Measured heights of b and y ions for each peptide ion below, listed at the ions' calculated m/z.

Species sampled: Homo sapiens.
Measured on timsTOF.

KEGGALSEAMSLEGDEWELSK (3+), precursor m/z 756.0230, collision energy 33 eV
531.250 721 b11^2+
556.309 690 b6
772.384 711 b8
791.393 381 y6
802.859 968 b16^2+
843.421 731 b9
906.420 319 y7
963.442 999 y8
974.461 237 b10
1092.484 360 y9

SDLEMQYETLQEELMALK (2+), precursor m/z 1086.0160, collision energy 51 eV
316.150 144 b3
331.234 588 y3
445.193 999 b4
462.274 400 y4
575.359 339 y5
576.233 105 b5
704.292 228 b6
704.401 383 y6
833.444 150 y7
867.355 239 b7
961.502 394 y8
996.398 355 b8
1074.586 255 y9
1097.446 189 b9
1175.634 250 y10
1304.677 172 y11

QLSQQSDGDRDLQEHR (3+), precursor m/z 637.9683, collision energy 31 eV
312.178 319 y2
563.273 879 y9^2+
569.279 427 y4
664.303 999 y11^2+
728.332 343 y12^2+
792.362 343 y13^2+
835.878 602 y14^2+
892.420 307 y15^2+

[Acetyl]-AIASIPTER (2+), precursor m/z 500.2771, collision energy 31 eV
304.162 685 y2
405.209 299 y3
498.292 455 b5
696.393 431 b7
773.415 999 y7
886.499 548 y8

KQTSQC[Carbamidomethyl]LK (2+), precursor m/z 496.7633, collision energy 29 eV
358.208 278 b3
420.228 979 y3
548.286 844 y4
573.299 608 b5
635.318 711 y5
733.330 917 b6
736.366 741 y6
846.414 999 b7
864.424 649 y7

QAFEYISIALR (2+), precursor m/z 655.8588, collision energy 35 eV
288.203 335 y2
559.356 999 y5
672.440 424 y6
752.361 367 b6
835.504 367 y7
964.546 417 y8